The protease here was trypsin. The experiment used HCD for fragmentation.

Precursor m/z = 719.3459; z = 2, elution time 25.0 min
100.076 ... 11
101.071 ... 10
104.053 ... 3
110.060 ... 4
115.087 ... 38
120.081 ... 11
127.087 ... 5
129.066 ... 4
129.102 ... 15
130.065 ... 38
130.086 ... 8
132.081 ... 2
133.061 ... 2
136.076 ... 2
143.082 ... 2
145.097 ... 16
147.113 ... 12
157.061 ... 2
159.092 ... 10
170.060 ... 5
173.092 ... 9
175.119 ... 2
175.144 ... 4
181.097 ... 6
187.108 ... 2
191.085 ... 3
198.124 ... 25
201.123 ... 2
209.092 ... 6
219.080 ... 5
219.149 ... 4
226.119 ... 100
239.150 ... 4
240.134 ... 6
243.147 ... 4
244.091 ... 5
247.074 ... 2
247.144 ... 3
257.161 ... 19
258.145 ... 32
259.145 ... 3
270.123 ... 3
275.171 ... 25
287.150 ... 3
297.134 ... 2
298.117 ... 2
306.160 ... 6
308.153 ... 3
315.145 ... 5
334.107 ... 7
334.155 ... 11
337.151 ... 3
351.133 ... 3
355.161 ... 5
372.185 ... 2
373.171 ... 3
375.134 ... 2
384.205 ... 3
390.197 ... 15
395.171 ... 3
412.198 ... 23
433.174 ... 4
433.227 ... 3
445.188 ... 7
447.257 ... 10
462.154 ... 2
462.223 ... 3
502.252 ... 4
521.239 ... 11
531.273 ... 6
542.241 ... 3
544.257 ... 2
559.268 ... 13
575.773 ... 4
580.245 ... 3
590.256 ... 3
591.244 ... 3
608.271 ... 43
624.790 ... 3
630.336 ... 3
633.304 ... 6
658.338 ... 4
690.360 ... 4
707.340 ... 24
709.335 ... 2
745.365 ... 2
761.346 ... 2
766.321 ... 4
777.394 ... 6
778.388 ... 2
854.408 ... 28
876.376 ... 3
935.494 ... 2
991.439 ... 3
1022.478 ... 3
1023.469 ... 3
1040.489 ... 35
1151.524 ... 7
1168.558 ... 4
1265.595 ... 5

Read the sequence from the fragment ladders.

Precursor at m/z 719.3459 and 2+, hence neutral mass 1436.677 Da.

We read the y series from the C-terminus, starting from water plus a proton (19.018):
y1 147.113: +128.095 = K
y2 275.171: +128.058 = Q
y3 390.197: +115.026 = D
y4 521.239: +131.042 = M
y5 608.271: +87.032 = S
y6 707.340: +99.069 = V
y7 854.408: +147.068 = F
y8 1040.489: +186.081 = W
y10 1265.595: +225.106 = perhaps P + Q (order unknown)
Remainder from the last y ion to MH+: 172.09 = perhaps A + T (order unknown)

Reading, N- to C-terminus: [172.09 Da][225.106 Da]WFVSMDQK (unresolved stretches are given as masses).

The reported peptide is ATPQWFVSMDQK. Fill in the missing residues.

172.09 = AT (calculated 172.085)
225.106 = PQ (calculated 225.111)
Whole peptide: calculated 1436.676 Da, measured 1436.677.

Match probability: 0.99
Peak identities: 147.113 is y1 | 275.171 is y2 | 390.197 is y3 | 521.239 is y4 | 608.271 is y5 | 707.340 is y6 | 854.408 is y7 | 1040.489 is y8 | 1265.595 is y10 | 633.304 is y10++ | 173.092 is b2 | 129.102 is y1-H2O | 130.086 is y1-NH3 | 257.161 is y2-H2O | 258.145 is y2-NH3 | 372.185 is y3-H2O | 373.171 is y3-NH3 | 590.256 is y5-H2O | 591.244 is y5-NH3 | 1022.478 is y8-H2O | 1023.469 is y8-NH3 | 1151.524 is y9-NH3 | 575.773 is y9-H2O++ | 624.790 is y10-NH3++ | 145.097 is a2 | 334.107 is internal SMD | 375.134 is internal MDQ | 412.198 is internal PQW | 433.174 is internal VSMD | 433.227 is internal WFV | 559.268 is internal PQWF | 658.338 is internal PQWFV | 745.365 is internal PQWFVS | 101.071 is imm Q | 104.053 is imm M | 120.081 is imm F | 159.092 is imm W